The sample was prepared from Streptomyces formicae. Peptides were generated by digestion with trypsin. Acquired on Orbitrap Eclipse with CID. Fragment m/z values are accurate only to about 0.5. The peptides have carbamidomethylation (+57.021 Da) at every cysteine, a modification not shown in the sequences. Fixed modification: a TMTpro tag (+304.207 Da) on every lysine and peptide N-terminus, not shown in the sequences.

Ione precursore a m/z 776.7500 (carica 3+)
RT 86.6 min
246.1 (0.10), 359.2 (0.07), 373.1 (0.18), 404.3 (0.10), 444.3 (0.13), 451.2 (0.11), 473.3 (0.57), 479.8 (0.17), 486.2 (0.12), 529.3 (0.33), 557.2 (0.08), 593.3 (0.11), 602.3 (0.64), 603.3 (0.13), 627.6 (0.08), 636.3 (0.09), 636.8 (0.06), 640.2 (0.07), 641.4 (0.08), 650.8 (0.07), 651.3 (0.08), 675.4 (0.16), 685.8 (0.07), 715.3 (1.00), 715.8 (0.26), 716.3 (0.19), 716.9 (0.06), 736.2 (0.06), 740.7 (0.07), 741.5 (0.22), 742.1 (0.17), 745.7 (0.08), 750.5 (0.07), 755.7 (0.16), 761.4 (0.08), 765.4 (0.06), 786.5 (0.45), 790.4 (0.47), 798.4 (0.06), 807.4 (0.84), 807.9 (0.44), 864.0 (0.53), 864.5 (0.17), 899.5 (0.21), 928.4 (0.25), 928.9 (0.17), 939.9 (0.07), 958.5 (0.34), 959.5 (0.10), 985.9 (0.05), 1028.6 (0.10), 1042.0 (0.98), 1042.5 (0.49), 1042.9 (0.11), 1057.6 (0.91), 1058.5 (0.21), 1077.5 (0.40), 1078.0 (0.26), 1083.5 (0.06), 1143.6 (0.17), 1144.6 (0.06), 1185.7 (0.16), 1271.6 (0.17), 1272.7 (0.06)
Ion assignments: 246.1 y2+ +AR; 359.2 y3+ +L; 473.3 y4+ +N; 602.3 y5+ +E; 786.5 y7+ +AL; 899.5 y8+ +L; 1028.6 y9+ +E; 1143.6 y10+ +D; 1271.6 y11+ +Q; 636.3 y11++; 685.8 y12++ +V; 404.3 b1+ +V; 675.4 b4+ +DGV; 790.4 b5+ +D; 444.3 b6++ +P; 958.5 b7+ +A; 479.8 b7++; 1057.6 b8+ +V; 529.3 b8++; 1185.7 b9+ +Q; 593.3 b9++; 651.3 b10++ +D; 715.8 b11++ +E; 807.4 b13++ +LA; 864.0 b14++ +L; 928.4 b15++ +E; 1042.0 b17++ +NL; 1077.5 b18++ +A; 627.6 y11-H2O++; 798.4 b13-H2O++; 603.3 y5+ isotope; 959.5 b7+ isotope; 1058.5 b8+ isotope; 1144.6 y10+ isotope; 1272.7 y11+ isotope
Candidate sequences:
- VDGVDPAVQDELALENLAR, 0.99
Molecular formula: C94[13C]7H167N25[15N]2O35
Precursor error: -0.5 ppm
Cleavages seen: 16 of 18
Organism: Streptomyces formicae
Neutral mass: 2327.228 Da